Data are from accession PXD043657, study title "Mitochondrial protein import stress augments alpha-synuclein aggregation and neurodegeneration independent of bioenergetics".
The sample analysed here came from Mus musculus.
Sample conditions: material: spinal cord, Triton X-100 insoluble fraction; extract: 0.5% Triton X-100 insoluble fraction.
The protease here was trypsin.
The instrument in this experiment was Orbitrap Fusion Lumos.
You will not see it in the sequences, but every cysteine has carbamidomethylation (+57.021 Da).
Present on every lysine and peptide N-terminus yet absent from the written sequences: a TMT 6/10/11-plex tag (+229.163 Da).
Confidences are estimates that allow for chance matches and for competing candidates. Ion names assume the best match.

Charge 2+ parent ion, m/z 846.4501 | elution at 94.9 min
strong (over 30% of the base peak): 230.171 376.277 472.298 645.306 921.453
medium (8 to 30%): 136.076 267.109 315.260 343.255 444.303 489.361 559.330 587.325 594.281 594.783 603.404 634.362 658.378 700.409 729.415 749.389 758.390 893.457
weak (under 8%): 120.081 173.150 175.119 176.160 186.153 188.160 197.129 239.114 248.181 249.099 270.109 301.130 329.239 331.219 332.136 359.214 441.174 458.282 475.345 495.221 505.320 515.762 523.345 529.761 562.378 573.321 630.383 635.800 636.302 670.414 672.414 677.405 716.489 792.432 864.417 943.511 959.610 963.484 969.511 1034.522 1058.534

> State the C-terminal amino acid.
Lysine (K)

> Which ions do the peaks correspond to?
376.28: y1
505.32: y2
634.36: y3
749.39: y4
864.42: y5
963.48: y6
1034.52: y7
343.26: b1
472.30: b2
658.38: b3
729.42: b4
943.51: b6
1058.53: b7
315.26: a1
444.30: a2
630.38: a3
230.17: intact tag

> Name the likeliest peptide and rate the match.
LEWAVDDEEK 99%

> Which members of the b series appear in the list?
b1, b2, b3, b4, b6 and b7.